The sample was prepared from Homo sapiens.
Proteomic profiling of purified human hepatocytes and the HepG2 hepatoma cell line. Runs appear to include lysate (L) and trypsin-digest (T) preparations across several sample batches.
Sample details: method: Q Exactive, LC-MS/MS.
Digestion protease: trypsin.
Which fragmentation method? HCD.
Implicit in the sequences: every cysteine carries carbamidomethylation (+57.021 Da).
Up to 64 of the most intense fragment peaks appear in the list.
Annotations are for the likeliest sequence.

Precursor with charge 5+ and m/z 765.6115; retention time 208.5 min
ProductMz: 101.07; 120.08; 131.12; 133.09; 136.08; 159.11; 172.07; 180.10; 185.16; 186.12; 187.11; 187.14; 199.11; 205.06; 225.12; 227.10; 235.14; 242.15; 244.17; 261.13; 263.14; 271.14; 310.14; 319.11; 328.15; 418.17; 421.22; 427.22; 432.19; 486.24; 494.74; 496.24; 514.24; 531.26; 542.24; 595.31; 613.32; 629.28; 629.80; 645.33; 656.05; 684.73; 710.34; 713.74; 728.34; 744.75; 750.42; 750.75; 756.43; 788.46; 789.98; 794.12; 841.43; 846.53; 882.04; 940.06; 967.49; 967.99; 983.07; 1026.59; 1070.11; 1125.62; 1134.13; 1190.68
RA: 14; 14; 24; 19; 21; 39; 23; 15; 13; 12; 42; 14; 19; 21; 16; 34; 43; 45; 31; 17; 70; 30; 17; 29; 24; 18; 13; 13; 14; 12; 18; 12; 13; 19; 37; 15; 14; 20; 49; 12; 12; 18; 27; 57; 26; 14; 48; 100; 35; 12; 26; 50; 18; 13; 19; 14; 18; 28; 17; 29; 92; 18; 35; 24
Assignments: [(1070.11, "y20++"), (713.74, "y20+++"), (794.12, "y22+++"), (242.15, "int LQ"), (187.11, "b2"), (159.11, "a2"), (542.24, "int PETVD"), (756.43, "y21+++"), (1134.13, "y21++"), (227.10, "int PE"), (244.17, "y2"), (271.14, "int GNV"), (1026.59, "y19++"), (319.11, "int M(ox)GN"), (710.34, "b7-H2O"), (789.98, "y14++"), (328.15, "int PET"), (1190.68, "y22++"), (172.07, "int GN"), (136.08, "Y immonium"), (205.06, "int M(ox)G"), (629.28, "int PETVDS"), (882.04, "y16++"), (199.11, "int PE-CO"), (418.17, "int M(ox)GNV"), (684.73, "y19+++"), (1125.62, "y21-NH3++"), (261.13, "int IM(ox)"), (983.07, "y18++"), (310.14, "int PET-H2O"), (595.31, "b6-H2O"), (101.07, "Q immonium"), (613.32, "b6"), (432.19, "int IM(ox)GN"), (846.53, "y15++"), (427.22, "int PETV"), (496.24, "b5-H2O")]
Best match: VSPETVDSVIM(ox)GNVLQSSSDAIYLARHVGLRVGIPK
Confidence in the match: 90%
Could also be: none found
Modified residues: oxidation on M11
Elemental formula: C167H279N47O53S
Theoretical neutral mass: 3823.0302 Da
Error: -2.4 ppm
Bonds covered: 11 of 35
Measured neutral mass: 3823.021 Da